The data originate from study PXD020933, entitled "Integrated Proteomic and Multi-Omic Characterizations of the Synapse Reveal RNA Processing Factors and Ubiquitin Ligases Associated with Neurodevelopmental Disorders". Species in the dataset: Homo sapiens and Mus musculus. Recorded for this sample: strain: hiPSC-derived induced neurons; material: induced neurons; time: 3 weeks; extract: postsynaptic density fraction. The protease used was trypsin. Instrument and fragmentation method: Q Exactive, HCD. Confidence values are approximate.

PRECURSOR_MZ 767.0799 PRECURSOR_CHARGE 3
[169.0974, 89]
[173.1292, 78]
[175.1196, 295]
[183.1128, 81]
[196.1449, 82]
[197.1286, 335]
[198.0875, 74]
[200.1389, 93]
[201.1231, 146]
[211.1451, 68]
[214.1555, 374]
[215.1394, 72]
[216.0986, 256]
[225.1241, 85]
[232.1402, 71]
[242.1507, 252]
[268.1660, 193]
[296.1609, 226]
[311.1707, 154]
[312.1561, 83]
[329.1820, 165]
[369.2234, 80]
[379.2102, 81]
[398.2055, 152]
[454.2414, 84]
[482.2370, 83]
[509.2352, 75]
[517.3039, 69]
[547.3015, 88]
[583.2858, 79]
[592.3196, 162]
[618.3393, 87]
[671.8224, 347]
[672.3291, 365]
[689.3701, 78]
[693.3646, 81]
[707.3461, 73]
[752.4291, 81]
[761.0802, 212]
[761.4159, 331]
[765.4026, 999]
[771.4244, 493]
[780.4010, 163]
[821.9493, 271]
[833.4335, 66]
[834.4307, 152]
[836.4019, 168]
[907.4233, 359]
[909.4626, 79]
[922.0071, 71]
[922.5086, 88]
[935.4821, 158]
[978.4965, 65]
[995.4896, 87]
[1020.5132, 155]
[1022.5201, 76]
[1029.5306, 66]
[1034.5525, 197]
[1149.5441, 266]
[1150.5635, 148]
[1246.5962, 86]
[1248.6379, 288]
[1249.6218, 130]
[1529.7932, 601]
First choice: QLSQSLLPAIVELAEDAKW[+31.9898]R
Estimated confidence: good, 85%
Formula: C102H167N27O33
Precursor mass error: -1.8 ppm
Bond coverage: 13 of 19
Matched peaks:
[169.0974, 89] (int. PA)
[173.1292, 78] (int. LS-CO)
[175.1196, 295] (y1)
[183.1128, 81] (int. LS-H2O)
[196.1449, 82] (?)
[197.1286, 335] (?)
[198.0875, 74] (int. SQ-H2O)
[200.1389, 93] (int. AK)
[201.1231, 146] (int. LS)
[211.1451, 68] (int. LP)
[214.1555, 374] (a2)
[215.1394, 72] (?)
[216.0986, 256] (int. SQ)
[225.1241, 85] (b2-NH3)
[232.1402, 71] (?)
[242.1507, 252] (b2)
[268.1660, 193] (?)
[296.1609, 226] (?)
[311.1707, 154] (b3-H2O)
[312.1561, 83] (b3-NH3)
[329.1820, 165] (b3)
[369.2234, 80] (?)
[379.2102, 81] (?)
[398.2055, 152] (?)
[454.2414, 84] (?)
[482.2370, 83] (?)
[509.2352, 75] (?)
[517.3039, 69] (?)
[547.3015, 88] (?)
[583.2858, 79] (?)
[592.3196, 162] (y4)
[618.3393, 87] (?)
[671.8224, 347] (?)
[672.3291, 365] (?)
[689.3701, 78] (?)
[693.3646, 81] (?)
[707.3461, 73] (y5)
[752.4291, 81] (b7-H2O)
[761.0802, 212] (precursor-H2O+++)
[761.4159, 331] (precursor-NH3+++)
[765.4026, 999] (y13++)
[771.4244, 493] (?)
[780.4010, 163] (?)
[821.9493, 271] (y14++)
[833.4335, 66] (?)
[834.4307, 152] (?)
[836.4019, 168] (y6)
[907.4233, 359] (y7)
[909.4626, 79] (?)
[922.0071, 71] (y16++)
[922.5086, 88] (y16++ M+1)
[935.4821, 158] (?)
[978.4965, 65] (?)
[995.4896, 87] (?)
[1020.5132, 155] (y8)
[1022.5201, 76] (?)
[1029.5306, 66] (y18++)
[1034.5525, 197] (?)
[1149.5441, 266] (y9)
[1150.5635, 148] (?)
[1246.5962, 86] (?)
[1248.6379, 288] (y10)
[1249.6218, 130] (?)
[1529.7932, 601] (y13)